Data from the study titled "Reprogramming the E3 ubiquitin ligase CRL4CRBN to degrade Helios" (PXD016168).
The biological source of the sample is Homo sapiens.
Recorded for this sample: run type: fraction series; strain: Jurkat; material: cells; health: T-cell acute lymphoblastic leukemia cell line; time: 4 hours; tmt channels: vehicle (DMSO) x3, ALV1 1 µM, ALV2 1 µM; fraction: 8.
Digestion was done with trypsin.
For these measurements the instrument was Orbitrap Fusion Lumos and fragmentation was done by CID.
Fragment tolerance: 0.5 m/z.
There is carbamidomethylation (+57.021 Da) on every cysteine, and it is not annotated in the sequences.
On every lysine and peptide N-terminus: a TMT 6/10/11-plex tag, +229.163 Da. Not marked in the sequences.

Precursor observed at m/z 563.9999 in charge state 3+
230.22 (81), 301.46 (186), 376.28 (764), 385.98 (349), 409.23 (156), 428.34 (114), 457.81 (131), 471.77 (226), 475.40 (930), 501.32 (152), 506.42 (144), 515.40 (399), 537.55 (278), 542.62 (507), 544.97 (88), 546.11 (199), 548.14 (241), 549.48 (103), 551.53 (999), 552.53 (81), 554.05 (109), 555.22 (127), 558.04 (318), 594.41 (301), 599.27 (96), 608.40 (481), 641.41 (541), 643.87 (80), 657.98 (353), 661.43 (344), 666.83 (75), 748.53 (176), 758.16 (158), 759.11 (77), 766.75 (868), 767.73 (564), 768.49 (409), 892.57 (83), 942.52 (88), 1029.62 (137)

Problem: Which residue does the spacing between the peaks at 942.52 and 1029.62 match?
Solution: The separation is 87.10, consistent with serine (S) at residue mass 87.03.

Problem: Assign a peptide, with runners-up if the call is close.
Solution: RPAPFGSSWVK
P(correct): 0.99

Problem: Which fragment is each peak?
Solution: y1 376.28, y2 475.40, y3 661.43, y4 748.53, y6 892.57, b6 2+ 428.34, b7 942.52, b7 2+ 471.77, b8 1029.62, b8 2+ 515.40, b9 2+ 608.40, b10 2+ 657.98, y5-H2O 2+ 409.23, y10-H2O 2+ 643.87, b8-H2O 2+ 506.42, b9-H2O 2+ 599.27, p-H2O 3+ 558.04

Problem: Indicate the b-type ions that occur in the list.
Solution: b6, b7, b8, b9 and b10.

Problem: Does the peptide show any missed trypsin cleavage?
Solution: It has none.

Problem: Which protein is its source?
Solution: Rho GTPase-activating protein 10 (ARHGAP10, A1A4S6), residues 278 to 288.

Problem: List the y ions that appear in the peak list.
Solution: y1, y2, y3, y4 and y6.